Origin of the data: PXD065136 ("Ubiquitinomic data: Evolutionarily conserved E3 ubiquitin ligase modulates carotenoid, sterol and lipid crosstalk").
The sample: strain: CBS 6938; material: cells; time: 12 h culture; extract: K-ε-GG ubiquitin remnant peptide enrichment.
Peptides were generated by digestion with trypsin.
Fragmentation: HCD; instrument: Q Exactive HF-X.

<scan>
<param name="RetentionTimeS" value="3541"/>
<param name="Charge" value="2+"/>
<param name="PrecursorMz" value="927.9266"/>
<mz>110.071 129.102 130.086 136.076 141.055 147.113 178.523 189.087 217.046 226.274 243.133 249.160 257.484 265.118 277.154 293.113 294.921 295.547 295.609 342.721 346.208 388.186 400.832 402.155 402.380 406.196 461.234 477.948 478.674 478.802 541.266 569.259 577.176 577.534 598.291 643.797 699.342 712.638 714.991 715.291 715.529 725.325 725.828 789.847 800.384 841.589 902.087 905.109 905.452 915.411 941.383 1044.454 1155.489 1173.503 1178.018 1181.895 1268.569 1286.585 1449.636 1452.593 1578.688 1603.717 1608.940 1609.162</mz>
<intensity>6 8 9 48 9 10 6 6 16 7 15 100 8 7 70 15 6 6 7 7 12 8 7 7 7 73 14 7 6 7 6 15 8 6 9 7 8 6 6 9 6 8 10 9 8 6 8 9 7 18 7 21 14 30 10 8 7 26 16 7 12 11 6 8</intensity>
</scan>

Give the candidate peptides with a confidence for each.
YLEYLEEDTTHDAQK
Est. probability: 0.99
Not ruled out: -

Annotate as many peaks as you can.
110.071 Imm-H
129.102 y1-H2O
130.086 y1-NH3
136.076 Imm-Y
147.113 y1
243.133 internal-LE
249.160 a2
265.118 internal-EY-CO
277.154 b2
293.113 internal-EY
346.208 y3
388.186 b3-H2O
406.196 b3
461.234 y4
541.266 a4
569.259 b4
598.291 y5
643.797 y11^2+
699.342 y6
725.325 y12^2+
725.828 y12^2+ iso1
789.847 y13^2+
800.384 y7
915.411 y8
1044.454 y9
1155.489 y10-H2O
1173.503 y10
1268.569 y11-H2O
1286.585 y11
1449.636 y12
1578.688 y13